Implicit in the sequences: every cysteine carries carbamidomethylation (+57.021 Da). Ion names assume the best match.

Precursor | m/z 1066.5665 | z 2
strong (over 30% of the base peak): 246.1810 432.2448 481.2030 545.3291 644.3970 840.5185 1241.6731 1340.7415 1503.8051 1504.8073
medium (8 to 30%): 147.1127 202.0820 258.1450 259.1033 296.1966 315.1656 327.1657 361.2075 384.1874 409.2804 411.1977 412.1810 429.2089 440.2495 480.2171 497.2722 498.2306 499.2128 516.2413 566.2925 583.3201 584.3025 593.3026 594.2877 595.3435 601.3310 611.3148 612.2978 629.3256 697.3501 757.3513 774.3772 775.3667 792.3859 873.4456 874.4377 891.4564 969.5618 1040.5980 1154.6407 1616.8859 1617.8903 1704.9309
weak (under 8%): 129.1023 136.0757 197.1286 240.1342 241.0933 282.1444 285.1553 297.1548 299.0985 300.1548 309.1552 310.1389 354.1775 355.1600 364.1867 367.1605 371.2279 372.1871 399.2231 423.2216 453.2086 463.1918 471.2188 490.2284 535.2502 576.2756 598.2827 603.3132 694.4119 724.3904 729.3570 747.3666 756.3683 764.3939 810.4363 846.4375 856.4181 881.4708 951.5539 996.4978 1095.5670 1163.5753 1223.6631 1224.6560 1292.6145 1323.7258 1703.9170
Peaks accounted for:
  129.1023 y_1-H2O
  136.0757 imm. Y
  147.1127 y_1
  197.1286 PV internal
  202.0820 NS internal
  240.1342 b_3-H2O
  241.0933 GNS-H2O internal
  246.1810 y_2
  258.1450 b_3
  259.1033 GNS internal
  285.1553 LGN internal
  296.1966 PVV internal
  297.1548 b_4-H2O
  300.1548 LAD internal
  315.1656 b_4
  361.2075 y_3
  364.1867 SLY internal
  372.1871 LGNS internal
  399.2231 VLAD internal
  409.2804 PVVL internal
  411.1977 b_5-H2O
  412.1810 b_5-NH3
  429.2089 b_5
  432.2448 y_4
  498.2306 b_6-H2O
  499.2128 b_6-NH3
  516.2413 b_6
  545.3291 y_5
  595.3435 PVVLAD internal
  601.3310 a_7
  611.3148 b_7-H2O
  612.2978 b_7-NH3
  629.3256 b_7
  644.3970 y_6
  764.3939 a_8
  774.3772 b_8-H2O
  775.3667 b_8-NH3
  792.3859 b_8
  840.5185 y_8
  873.4456 b_9-H2O
  874.4377 b_9-NH3
  891.4564 b_9
  951.5539 y_9-H2O
  969.5618 y_9
  1040.5980 y_10
  1154.6407 y_11
  1163.5753 b_12
  1223.6631 y_12-H2O
  1224.6560 y_12-NH3
  1241.6731 y_12
  1292.6145 b_13
  1323.7258 y_13-NH3
  1340.7415 y_13
  1503.8051 y_14
  1504.8073 y_14 iso1
  1616.8859 y_15
  1617.8903 y_15 iso1
  1703.9170 y_16
  1704.9309 y_16 iso1
First choice: SGLGNSLYVSNAEPVVLADVK - 0.99
Modifications: none | Chemical formula: C94H154N24O32 | Monoisotopic mass: 2131.1161 Da | Mass error: +1.1 ppm | Backbone bonds with an ion: 17 of 20 | Source protein: Cytochrome b-c1 complex subunit 2, mitochondrial (A0A0F7SJD9) | Protein positions: 166-186 | Protein's organism: Phaffia rhodozyma

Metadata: Source organism: Phaffia rhodozyma. Conditions of this sample: strain: CBS 6938; material: cells; time: 12 h culture; extract: K-ε-GG ubiquitin remnant peptide enrichment. Cleaved with trypsin. The peptide ions were fragmented by HCD; the mass spectrometer was Q Exactive HF-X.